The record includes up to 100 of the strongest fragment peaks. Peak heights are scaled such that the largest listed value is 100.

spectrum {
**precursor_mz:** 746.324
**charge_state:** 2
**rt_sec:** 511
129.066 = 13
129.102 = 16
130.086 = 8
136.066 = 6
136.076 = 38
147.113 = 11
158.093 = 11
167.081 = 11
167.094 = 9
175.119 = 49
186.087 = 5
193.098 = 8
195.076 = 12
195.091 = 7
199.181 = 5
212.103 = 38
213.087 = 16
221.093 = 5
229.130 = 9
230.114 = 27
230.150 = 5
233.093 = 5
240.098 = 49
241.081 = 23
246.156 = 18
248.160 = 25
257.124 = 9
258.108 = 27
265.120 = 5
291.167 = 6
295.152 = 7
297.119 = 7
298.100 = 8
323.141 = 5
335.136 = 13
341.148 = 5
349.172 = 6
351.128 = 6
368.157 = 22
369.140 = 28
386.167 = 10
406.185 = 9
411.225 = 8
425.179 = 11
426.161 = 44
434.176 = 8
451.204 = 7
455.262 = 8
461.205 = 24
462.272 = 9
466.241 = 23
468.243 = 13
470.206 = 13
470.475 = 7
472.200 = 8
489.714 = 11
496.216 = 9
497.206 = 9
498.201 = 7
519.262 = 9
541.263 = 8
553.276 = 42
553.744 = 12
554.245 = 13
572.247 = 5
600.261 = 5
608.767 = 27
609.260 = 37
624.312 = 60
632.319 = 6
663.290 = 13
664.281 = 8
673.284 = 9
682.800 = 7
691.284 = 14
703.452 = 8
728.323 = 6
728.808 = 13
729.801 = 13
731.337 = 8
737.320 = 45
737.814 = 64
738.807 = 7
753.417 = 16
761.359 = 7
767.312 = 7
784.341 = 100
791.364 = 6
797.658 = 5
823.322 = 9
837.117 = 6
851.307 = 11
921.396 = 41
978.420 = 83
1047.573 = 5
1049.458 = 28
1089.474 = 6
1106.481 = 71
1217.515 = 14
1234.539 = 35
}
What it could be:
1. QEQGAGHC(cam)ASGYAR (0.99)
Modifications: carbamidomethylation on C8
Elemental formula: C59H90N22O22S
Explained intensity: 70%
Cleavages seen: 11 of 13
Residues whose order the peaks leave open: Q1-E2, G11-Y12
Marked peaks:
m/z 784.341: y7
m/z 978.420: y9
m/z 1106.481: y11
m/z 737.814: precursor-NH3++
m/z 624.312: y6
m/z 175.119: y1
m/z 240.098: b2-H2O
m/z 737.320: precursor-H2O++
m/z 426.161: b4-NH3
m/z 553.276: y5
m/z 921.396: y8
m/z 136.076: imm. Y
m/z 609.260: y12-NH3++
m/z 1234.539: y12
m/z 369.140: b3-NH3
m/z 1049.458: y10
m/z 608.767: y12-H2O++
m/z 230.114: a2
m/z 258.108: b2
m/z 461.205: y8++
m/z 466.241: y4
m/z 241.081: b2-NH3
m/z 368.157: b3-H2O
m/z 246.156: y2
m/z 691.284: b7-NH3
m/z 1217.515: y12-NH3
m/z 129.066: GA internal
m/z 554.245: y11++ isotope
m/z 553.744: y11++
m/z 851.307: b8-NH3
m/z 158.093: y1-NH3
m/z 489.714: y9++
m/z 425.179: b4-H2O
m/z 386.167: b3
m/z 257.124: QGA internal
m/z 229.130: y2-NH3
m/z 673.284: y13-H2O++
m/z 496.216: b5-H2O
m/z 193.098: GY-CO internal
m/z 298.100: HC(cam) internal
m/z 767.312: y7-NH3
m/z 186.087: QG internal
m/z 221.093: GY internal

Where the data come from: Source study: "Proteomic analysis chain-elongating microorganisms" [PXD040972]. The sample: organism: Clostridium kluyveri-dominated enrichment culture; material: cell pellet; medium: mineral medium. For digestion, trypsin was used. Fragment spectra were generated by HCD and measured on Q Exactive.